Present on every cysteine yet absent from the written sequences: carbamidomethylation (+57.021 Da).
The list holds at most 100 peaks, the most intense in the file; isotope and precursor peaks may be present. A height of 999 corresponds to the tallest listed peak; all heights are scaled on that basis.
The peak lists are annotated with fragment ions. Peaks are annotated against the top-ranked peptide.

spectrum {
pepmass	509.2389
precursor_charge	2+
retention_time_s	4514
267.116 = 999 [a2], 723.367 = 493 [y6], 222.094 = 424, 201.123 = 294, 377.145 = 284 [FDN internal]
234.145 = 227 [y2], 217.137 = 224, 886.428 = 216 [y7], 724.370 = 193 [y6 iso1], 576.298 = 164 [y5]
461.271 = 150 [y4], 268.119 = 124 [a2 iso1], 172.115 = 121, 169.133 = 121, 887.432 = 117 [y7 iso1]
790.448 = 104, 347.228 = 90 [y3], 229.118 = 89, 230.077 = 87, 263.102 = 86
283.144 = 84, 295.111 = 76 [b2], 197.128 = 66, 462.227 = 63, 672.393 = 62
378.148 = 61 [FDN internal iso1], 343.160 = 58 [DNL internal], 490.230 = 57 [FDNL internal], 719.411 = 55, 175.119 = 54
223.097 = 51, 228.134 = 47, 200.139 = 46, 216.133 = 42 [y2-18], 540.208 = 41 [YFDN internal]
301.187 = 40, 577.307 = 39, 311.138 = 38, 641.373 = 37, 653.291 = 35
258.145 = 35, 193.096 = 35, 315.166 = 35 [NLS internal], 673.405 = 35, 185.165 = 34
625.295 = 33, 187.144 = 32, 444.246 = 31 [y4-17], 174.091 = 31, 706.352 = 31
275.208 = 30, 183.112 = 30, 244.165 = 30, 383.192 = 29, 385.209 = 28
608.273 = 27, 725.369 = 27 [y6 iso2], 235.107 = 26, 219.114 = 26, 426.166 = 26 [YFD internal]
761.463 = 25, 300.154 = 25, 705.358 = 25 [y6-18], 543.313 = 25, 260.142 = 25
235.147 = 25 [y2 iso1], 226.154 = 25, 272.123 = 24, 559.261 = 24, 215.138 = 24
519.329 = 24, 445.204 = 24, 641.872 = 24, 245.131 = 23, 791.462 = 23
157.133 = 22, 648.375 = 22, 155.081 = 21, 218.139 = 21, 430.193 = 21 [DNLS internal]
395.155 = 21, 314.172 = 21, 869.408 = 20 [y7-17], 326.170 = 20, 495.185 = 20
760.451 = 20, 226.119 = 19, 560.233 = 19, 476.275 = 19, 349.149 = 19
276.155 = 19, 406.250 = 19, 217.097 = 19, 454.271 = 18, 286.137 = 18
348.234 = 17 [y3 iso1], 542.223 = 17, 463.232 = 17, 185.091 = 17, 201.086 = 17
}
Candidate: MYFDNLSK [99%]
Mods: none
Chemical formula: C46H68N10O14S
Mass error: -0.5 ppm
Matched intensity: 51%
Cleavages seen: 6 of 7
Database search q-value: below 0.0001
Organism: Ruegeria pomeroyi
Measured neutral mass: 1016.463 Da

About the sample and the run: The study covers Alteromonas macleodii and Ruegeria pomeroyi DSS-3. Peptides were produced with trypsin as the protease. The spectra were recorded on Orbitrap Fusion.